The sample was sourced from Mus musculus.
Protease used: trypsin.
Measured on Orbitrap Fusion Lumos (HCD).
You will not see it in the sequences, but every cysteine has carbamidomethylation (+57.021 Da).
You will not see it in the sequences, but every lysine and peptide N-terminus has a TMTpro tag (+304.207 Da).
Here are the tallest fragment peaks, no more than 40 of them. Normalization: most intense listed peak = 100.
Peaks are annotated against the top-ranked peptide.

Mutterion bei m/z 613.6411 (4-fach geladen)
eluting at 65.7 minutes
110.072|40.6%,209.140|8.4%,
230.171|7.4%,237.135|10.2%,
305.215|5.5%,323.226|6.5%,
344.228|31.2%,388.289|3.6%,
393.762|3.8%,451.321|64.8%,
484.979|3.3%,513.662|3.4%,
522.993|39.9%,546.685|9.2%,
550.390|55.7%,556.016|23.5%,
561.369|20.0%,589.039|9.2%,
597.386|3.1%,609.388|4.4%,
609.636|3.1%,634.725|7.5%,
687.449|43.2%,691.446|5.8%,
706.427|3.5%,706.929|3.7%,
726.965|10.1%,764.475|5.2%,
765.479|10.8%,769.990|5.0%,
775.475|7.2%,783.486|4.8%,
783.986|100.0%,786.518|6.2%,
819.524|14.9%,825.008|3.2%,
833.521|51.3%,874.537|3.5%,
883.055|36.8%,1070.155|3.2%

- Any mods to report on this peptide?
  No, none.

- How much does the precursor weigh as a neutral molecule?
  Neutral mass: 2450.535 Da; formula: (m/z − 1.00728) × 4.

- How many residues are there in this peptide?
  Its length is 13 residues.

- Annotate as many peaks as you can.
  783.986 b8^2 | 451.321 y1 | 550.390 y2 | 833.521 b9^2 | 687.449 y3 | 110.072 imm H | 522.993 b8^3 | 883.055 b10^2 | 344.228 y3^2 | 556.016 b9^3 | 561.369 b4^2 | 237.135 int VH | 726.965 b7^2 | 589.039 b10^3 | 209.140 int VH-28 | 634.725 b11^3 | 775.475 b8-17^2 | 786.518 y4 | 691.446 b6^2 | 305.215 intact tag | 609.388 prec-17^4 | 393.762 y4^2 | 874.537 b10-17^2 | 484.979 b7^3 | 825.008 b9-17^2 | 609.636 prec-17^4 iso1

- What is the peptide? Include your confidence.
  RKLDLFANVVHVK
Match confidence: 99%

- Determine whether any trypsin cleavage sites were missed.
  Missed cleavages: 2; C-terminal to R1 and K2.

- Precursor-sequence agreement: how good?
  The mass error is +1.9 ppm, as the calculated m/z is 613.6400.

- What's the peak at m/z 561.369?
  Identity of m/z 561.369: b4^2 - the first 4 residues (RKLD), charge 2+.

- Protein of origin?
  Isocitrate dehydrogenase [NAD] subunit, mitochondrial (Idh3b, Q91VA7), residues 133 to 145.